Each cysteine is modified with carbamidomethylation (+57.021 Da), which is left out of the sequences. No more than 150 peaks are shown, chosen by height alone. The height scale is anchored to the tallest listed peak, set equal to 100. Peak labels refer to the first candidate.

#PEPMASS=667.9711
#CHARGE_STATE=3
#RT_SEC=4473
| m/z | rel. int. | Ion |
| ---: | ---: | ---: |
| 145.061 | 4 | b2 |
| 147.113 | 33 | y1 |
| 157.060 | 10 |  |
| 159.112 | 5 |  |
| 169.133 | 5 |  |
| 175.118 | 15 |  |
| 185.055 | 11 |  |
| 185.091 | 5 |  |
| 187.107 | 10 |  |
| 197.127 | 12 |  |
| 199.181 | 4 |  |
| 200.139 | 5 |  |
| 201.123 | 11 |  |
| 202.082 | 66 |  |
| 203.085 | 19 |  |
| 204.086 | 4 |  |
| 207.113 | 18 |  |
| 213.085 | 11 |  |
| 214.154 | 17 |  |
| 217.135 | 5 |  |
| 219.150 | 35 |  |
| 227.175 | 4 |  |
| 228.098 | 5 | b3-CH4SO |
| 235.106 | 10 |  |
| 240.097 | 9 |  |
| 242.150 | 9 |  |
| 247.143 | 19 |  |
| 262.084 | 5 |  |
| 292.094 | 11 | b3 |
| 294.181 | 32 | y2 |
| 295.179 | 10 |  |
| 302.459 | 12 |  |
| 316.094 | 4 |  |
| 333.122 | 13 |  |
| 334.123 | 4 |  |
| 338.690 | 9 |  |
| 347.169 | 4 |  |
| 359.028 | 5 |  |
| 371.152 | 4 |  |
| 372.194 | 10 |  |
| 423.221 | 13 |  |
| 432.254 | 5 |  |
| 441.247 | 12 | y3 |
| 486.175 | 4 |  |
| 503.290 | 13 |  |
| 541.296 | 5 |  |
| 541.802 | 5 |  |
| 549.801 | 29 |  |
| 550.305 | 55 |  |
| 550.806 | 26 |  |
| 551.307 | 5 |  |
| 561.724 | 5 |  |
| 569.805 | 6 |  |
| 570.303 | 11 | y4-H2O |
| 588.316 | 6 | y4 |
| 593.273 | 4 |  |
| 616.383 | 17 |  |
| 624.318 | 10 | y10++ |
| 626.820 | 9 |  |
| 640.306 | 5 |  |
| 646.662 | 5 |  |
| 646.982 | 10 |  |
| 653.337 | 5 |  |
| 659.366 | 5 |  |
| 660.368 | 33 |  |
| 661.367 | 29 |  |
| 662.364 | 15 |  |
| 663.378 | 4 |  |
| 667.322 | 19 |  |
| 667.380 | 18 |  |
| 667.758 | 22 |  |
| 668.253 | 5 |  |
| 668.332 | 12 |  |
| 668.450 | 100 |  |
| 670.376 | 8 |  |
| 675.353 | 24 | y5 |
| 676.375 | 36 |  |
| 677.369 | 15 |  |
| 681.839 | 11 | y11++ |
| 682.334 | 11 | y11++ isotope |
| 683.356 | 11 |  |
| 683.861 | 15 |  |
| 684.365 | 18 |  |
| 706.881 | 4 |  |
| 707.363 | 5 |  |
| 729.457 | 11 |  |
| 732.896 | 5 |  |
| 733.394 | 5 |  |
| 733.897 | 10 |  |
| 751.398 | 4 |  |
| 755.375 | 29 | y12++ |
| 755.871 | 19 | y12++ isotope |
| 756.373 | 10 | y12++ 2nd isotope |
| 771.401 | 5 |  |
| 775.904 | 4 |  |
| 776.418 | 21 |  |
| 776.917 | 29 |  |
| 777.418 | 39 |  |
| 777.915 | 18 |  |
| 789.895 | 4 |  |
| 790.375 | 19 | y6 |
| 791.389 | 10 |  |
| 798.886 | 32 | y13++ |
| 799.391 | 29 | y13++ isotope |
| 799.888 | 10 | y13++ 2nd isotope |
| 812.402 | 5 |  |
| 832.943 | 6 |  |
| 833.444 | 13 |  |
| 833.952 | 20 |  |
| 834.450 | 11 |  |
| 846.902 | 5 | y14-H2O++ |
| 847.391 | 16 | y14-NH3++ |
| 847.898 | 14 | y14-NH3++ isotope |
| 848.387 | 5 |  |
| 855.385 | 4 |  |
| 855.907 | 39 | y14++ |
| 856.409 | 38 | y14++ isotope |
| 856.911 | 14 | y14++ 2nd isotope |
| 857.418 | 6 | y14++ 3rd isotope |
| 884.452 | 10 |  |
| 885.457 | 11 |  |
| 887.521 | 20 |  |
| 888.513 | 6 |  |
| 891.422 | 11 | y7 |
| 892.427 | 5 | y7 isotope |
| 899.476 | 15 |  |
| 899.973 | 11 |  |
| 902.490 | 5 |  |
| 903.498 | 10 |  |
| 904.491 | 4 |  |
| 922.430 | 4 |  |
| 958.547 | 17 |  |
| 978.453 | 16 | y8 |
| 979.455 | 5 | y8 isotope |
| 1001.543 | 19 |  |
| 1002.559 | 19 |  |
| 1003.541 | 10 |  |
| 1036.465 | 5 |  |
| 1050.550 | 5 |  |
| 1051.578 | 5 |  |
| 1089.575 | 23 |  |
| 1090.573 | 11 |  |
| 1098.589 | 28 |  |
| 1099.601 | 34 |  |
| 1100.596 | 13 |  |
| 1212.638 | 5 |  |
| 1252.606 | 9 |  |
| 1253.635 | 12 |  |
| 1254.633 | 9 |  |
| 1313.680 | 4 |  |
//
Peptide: SGM[Oxidation]NSFDRLSTDSFFFK [99%]
Molecular formula: C89H128N22O29S
Calculated mass: 2000.8938 Da
Precursor mass error: -1.2 ppm
Explained intensity: 24%
Cleavages seen: 14 of 16
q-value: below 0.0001
Neutral mass: 2000.891 Da
Order not fixed by the main ion series: S1-G2, R8-L9

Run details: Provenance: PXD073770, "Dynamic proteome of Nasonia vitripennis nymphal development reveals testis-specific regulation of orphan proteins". Species of origin: Nasonia vitripennis. Proteomic profiling of heads, legs and testes of Nasonia vitripennis males across four successive pupal stages (white, red-eyed white, bicolor, black nymph), with a focus on testis differentiation. Each tissue and stage was sampled as three independent pools of 64 wasps. Proteins were subjected to digestion with trypsin. Measured on Q Exactive HF.